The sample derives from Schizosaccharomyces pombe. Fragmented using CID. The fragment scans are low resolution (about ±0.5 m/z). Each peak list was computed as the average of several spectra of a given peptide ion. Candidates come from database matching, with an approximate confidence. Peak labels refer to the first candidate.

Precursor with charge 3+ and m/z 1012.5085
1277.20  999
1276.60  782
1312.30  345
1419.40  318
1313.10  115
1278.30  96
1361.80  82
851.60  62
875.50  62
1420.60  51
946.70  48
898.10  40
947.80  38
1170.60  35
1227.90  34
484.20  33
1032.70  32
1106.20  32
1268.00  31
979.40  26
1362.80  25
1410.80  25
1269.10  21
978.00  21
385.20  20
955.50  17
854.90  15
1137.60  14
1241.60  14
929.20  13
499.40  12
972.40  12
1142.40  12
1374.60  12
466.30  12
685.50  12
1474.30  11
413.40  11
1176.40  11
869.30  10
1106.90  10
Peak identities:
- 898.10: y(15)++
- 1032.70: y(18)++ +GIV
- 1106.20: y(19)++ +F
- 1170.60: y(20)++ +E
- 1227.90: y(21)++ +D
- 1276.60: y(22)++ +P
- 851.60: y(22)+++
- 1312.30: y(23)++ +A
- 1361.80: y(24)++ +V
- 1419.40: y(25)++ +D
- 946.70: y(25)+++
- 484.20: b(5)
Call: VVDVAPDEFGIVSQDTIIHWEGEPINR, 0.99
Modified residues: none
Explained intensity: 52%
Bonds covered: 9 of 26
From protein: Cell division cycle protein 48 (cdc48, Q9P3A7)
Taxon: Schizosaccharomyces pombe
Order taken from the database: G10-V12, S13-R27